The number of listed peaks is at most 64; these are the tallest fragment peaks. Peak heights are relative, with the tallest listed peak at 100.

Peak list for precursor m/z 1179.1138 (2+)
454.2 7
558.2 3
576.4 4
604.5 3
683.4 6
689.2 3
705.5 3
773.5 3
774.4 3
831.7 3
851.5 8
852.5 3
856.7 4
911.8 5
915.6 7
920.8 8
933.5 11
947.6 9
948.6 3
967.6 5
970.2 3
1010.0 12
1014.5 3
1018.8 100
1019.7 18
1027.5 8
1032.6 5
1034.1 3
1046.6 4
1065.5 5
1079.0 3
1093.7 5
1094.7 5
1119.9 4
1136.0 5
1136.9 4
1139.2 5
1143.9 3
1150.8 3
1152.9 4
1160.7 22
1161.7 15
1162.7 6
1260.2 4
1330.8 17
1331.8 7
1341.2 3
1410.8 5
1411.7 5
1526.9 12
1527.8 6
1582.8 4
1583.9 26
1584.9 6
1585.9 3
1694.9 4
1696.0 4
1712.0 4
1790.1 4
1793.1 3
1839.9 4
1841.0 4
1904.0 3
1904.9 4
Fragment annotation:
- 454.2: y4+
- 683.4: y7+
- 774.4: b6+
- 947.6: y9+
- 948.6: y9+ iso1
- 970.2: y19++
- 1010.0: y20-H2O++ or y20-NH3++
- 1018.8: y20++
- 1027.5: b9+
- 1046.6: y10+
- 1160.7: y11+
- 1161.7: y11+ iso1
- 1330.8: y13+
- 1331.8: y13+ iso1
- 1410.8: b13+
- 1526.9: y15+
- 1527.8: y15+ iso1
- 1583.9: y16+
- 1584.9: y16+ iso1
- 1694.9: y17-NH3+
- 1696.0: y17-NH3+ iso1
- 1712.0: y17+
- 1839.9: y18+
- 1841.0: y18+ iso1
- 1904.0: b18+
- 1904.9: b18+ iso1
Possible identities: {"[+57.0215]-YTPVQQGPVGINVTYGGDPIPK": 0.70, "something else": 0.30}
Measured neutral mass: 2356.213 Da

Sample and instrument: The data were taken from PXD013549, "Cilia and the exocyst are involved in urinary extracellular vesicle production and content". The sample derives from Canis lupus familiaris. Experimental condition: strain: MDCK; material: extracellular vesicles from conditioned medium; medium: MEM with 5% exosome-depleted FBS; extract: ultracentrifugation pellet, tryptic digest. The proteins had been digested by trypsin. Data were collected on LTQ Orbitrap Elite. Fragment tolerance: 0.5 m/z.